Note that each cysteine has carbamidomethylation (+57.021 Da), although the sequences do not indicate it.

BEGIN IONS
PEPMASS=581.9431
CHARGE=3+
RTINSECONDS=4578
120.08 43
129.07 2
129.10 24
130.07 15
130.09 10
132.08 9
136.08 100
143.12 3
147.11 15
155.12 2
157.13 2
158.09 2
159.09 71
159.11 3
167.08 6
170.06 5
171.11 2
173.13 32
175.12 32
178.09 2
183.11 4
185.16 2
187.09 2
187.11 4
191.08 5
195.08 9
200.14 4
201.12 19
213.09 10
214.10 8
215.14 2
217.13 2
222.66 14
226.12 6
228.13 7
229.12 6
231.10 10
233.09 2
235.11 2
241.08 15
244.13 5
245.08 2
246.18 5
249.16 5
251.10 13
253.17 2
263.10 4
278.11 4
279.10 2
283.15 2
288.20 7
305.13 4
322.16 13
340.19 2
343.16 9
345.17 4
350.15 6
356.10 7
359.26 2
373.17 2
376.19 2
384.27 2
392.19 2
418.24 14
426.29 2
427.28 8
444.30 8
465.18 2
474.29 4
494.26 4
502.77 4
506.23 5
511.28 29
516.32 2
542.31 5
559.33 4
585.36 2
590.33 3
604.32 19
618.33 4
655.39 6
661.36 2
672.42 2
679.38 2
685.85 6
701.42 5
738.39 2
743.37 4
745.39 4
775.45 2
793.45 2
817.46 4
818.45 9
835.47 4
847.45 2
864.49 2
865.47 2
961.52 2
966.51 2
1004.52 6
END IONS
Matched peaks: immonium Y at 136.08; y1-NH3 at 158.09; immonium W at 159.09; y1 at 175.12; internal LD-CO at 201.12; y3^2 at 222.66; internal LD at 229.12; a2 at 231.10; b2-H2O at 241.08; internal ED at 245.08; internal DY-CO at 251.10; internal DY at 279.10; internal YW-CO at 322.16; internal WW-CO at 345.17; internal YW at 350.15; b3-H2O at 356.10; internal WW at 373.17; y6^2 at 418.24; y3-H2O at 426.29; y3-NH3 at 427.28; y3 at 444.30; internal DYW at 465.18; y7-NH3^2 at 502.77; y7^2 at 511.28; y4-NH3 at 542.31; y4 at 559.33; y8^2 at 604.32; y5-NH3 at 655.39; y5 at 672.42; y9^2 at 685.85; y10^2 at 743.37; y6-H2O at 817.46; y6-NH3 at 818.45; y6 at 835.47; y7-NH3 at 1004.52
Assignment: EEDYWWYLDLRR
Estimated probability: 99%
PTMs: none
Chemical formula: C82H110N20O23
Error: +1.3 ppm
Explained intensity: 56%
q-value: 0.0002
Protein match: Asparagine--tRNA ligase (asnS, Q73P19)
Taxon: Treponema denticola
Observed mass: 1742.807 Da
Order taken from the database: L10-R11
Probably co-isolated: INKDFIFYNIDIVK [z=3] - y1 at 147.11; b2 at 228.13; y2 at 246.18; y3 at 359.26; y4 at 474.29; b5 at 618.33; y6 at 701.42

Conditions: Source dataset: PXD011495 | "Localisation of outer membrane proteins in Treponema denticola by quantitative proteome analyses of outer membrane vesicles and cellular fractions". The biological source of the sample is Treponema denticola ATCC 35405. Experimental condition: strain: ATCC 35405. Protease for the digest: trypsin. MS instrument: Q Exactive.